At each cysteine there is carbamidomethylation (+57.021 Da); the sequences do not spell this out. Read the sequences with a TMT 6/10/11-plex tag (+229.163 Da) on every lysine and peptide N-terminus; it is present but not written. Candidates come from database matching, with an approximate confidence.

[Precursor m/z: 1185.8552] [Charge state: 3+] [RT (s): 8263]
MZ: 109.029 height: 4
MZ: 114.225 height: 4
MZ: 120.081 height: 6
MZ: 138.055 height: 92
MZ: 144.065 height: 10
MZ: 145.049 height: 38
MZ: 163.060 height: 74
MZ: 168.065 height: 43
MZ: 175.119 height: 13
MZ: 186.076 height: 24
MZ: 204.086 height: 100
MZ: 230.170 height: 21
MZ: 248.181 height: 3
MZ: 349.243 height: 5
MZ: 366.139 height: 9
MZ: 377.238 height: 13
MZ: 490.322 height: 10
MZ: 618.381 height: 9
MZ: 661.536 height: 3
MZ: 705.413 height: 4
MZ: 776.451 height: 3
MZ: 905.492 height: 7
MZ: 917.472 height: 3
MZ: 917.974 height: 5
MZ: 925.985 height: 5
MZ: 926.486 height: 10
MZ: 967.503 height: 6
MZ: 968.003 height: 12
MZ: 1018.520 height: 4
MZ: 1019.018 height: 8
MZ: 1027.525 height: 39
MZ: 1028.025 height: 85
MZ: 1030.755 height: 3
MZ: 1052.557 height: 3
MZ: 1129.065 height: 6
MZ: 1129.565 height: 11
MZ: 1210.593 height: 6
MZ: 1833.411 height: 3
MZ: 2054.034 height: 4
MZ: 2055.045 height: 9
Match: FLQSAEFFN(HexNAc2Hex8)YTVR isolated at M+2
Conf.: 90%
Formula: C149[13C]4H234N21[15N]O73
Matched intensity: 75%
Source protein: Multifunctional procollagen lysine hydroxylase and glycosyltransferase LH3 (Plod3, Q9R0E1)
Position in protein: 58-70
Observed mass: 3554.544 Da (M+2 peak)
Order not shown by the fragments: F8-V12
Peak identities: 120.081 imm(F), 138.055 HexNAc fragment, 144.065 HexNAc fragment, 168.065 HexNAc-2H2O, 175.119 y1, 186.076 HexNAc-H2O, 204.086 HexNAc, 230.170 intact tag, 349.243 a1, 366.139 HexHexNAc, 377.238 b1, 490.322 b2, 618.381 b3, 705.413 b4, 776.451 b5, 905.492 b6, 925.985 Y0^2, 926.486 Y0^2 13C, 1027.525 Y1^2, 1028.025 Y1^2 13C, 1052.557 b7, 1129.065 Y2^2, 1129.565 Y2^2 13C, 2054.034 Y1, 2055.045 Y1 13C

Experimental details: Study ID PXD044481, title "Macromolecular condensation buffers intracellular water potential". organism=Mus musculus. Cleavage enzyme: trypsin. Which instrument and fragmentation? Q Exactive and HCD.